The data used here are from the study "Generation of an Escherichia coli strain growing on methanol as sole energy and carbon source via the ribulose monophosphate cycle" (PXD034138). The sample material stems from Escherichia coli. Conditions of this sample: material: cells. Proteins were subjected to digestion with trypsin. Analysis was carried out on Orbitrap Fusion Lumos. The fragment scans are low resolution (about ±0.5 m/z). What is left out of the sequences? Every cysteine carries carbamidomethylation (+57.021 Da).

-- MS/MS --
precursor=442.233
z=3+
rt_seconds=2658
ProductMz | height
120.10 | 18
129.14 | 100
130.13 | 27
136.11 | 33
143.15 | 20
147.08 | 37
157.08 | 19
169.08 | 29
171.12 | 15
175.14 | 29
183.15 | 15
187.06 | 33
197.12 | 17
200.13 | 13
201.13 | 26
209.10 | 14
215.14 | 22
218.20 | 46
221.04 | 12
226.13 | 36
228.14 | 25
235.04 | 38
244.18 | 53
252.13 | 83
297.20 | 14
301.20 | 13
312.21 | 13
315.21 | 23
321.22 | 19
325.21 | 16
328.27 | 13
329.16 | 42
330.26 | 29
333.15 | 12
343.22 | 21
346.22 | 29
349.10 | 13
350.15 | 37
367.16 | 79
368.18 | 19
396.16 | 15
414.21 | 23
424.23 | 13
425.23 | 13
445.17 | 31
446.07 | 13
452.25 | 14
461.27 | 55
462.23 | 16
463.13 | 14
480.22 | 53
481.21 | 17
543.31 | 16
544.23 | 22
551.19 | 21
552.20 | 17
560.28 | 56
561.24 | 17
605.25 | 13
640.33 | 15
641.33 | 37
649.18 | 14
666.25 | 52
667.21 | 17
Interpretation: NHDIADVVDKAK (almost certain, 99%)
Share of listed intensity explained: 49%
Backbone bonds with an ion: 10 of 11
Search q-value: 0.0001
Protein match: Tryptophan biosynthesis protein TrpCF (trpC, P00909)
Taxon: Escherichia coli
Neutral mass: 1323.677 Da
Peak identities: 129.14 [y1-H2O]; 147.08 [y1]; 200.13 [y2-H2O]; 201.13 [y2-NH3]; 218.20 [y2]; 235.04 [b2-NH3]; 252.13 [b2]; 328.27 [y3-H2O]; 346.22 [y3]; 349.10 [b3-H2O]; 350.15 [b3-NH3]; 367.16 [b3]; 368.18 [b3 isotope]; 452.25 [a4]; 461.27 [y4]; 480.22 [b4]; 481.21 [b4 isotope]; 543.31 [y5-NH3]; 551.19 [b5]; 560.28 [y5]; 561.24 [y5 isotope]; 666.25 [b6]; 667.21 [b6 isotope]